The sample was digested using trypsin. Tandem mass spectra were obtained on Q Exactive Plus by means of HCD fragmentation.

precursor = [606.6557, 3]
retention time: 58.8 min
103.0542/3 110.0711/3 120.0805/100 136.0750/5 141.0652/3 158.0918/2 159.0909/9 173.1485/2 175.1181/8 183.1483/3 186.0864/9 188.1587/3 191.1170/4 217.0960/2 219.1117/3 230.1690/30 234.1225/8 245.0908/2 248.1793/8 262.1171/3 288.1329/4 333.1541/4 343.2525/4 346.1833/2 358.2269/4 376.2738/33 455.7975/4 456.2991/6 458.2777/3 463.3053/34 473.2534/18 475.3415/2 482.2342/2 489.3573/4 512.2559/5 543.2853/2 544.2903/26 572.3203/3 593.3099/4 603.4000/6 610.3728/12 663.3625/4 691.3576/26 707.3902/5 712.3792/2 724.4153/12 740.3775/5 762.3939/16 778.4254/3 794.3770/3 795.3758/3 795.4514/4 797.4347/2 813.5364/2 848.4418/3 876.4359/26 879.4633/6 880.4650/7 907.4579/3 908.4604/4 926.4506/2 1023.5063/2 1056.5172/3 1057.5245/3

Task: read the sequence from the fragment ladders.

Precursor neutral mass is 1816.945 Da (m/z 606.6557, charge state 3+).

The y ions, taken from the C-terminus, build up from water plus a proton (19.018):
y1 376.2738: +357.2560 = K(+229.16)
y2 463.3053: +87.0315 = S
y3 610.3728: +147.0675 = F
y4 724.4153: +114.0425 = N
y5 795.4514: +71.0361 = A
Difference between MH+ and the last y ion: 1022.50 = an unassigned stretch

The b series is read from the N-terminus and starts from a proton (1.007):
b1 358.2269: +357.2196 = Q with the terminal +229.16
b2 473.2534: +115.0265 = D
b3 544.2903: +71.0369 = A
b4 691.3576: +147.0673 = F
b5 762.3939: +71.0363 = A
b6 876.4359: +114.0420 = N
b7 1023.5063: +147.0704 = F

The matched peptide reads [TMT6plex]-QDAFANFANFSK[TMT6plex] and has a calculated mass of 1816.951 Da.

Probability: 99%
Assignments:
  120.0805 immonium F
  158.0918 AN-CO internal
  186.0864 AN internal
  191.1170 AF-CO internal
  219.1117 AF internal
  230.1690 tag ion
  234.1225 NF-CO internal
  262.1171 NF internal
  333.1541 FAN internal
  358.2269 b1+
  376.2738 y1+
  463.3053 y2+
  473.2534 b2+
  544.2903 b3+
  610.3728 y3+
  663.3625 a4+
  691.3576 b4+
  707.3902 y4-NH3+
  724.4153 y4+
  762.3939 b5+
  778.4254 y5-NH3+
  795.4514 y5+
  848.4418 a6+
  876.4359 b6+
  1023.5063 b7+